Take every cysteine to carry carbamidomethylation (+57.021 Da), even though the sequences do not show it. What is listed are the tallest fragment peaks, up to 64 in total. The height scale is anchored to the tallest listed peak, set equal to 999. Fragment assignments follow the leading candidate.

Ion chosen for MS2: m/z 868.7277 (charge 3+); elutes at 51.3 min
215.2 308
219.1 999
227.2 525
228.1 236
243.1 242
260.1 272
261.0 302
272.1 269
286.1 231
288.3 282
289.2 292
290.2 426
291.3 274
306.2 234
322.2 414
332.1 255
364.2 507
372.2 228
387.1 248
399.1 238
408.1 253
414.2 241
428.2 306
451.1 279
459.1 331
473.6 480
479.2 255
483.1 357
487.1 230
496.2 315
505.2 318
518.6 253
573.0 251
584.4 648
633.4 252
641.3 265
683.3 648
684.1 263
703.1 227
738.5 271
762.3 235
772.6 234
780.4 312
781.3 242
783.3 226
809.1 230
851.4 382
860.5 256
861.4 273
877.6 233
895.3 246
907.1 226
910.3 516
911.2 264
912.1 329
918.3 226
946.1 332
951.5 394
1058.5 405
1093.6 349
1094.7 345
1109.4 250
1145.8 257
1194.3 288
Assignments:
  364.2 y_3 +GCK
  479.2 y_4 +D
  683.3 y_6 +GF
  910.3 y_9 +GAV
  951.5 y_17(2+)
  1093.6 y_20(2+) +NGI
  219.1 b_2 +FA
  290.2 b_3 +A
  912.1 b_17(2+)
  289.2 y_2-H2O
  272.1 b_3-H2O
  772.6 y_14(2+) or y_21(3+)
  684.1 y_6+i
  911.2 y_9+i
Match: FAAENGICVVHDFAYGAVGFDGCK
Probability: 90%
Modified residues: only the fixed ones; Molecular formula: C116H166N30O35S2; Theoretical neutral mass: 2603.1573 Da; Mass error: +1.5 ppm; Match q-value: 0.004; Protein: L-glutamine--4-(methylsulfanyl)-2-oxobutanoate aminotransferase (mtnE, O31665); Position in protein: 195-218; Organism: Bacillus subtilis; Order taken from the database: F1-A2, N5-I7, C8-Y15, G16-A17, G19-F20, G22-K24

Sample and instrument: The sample derives from Bacillus subtilis subsp. subtilis NCIB 3610 = ATCC 6051 = DSM 10. Proteolytic enzyme: trypsin. The data were collected using HCD fragmentation. Fragment tolerance: 0.5 m/z.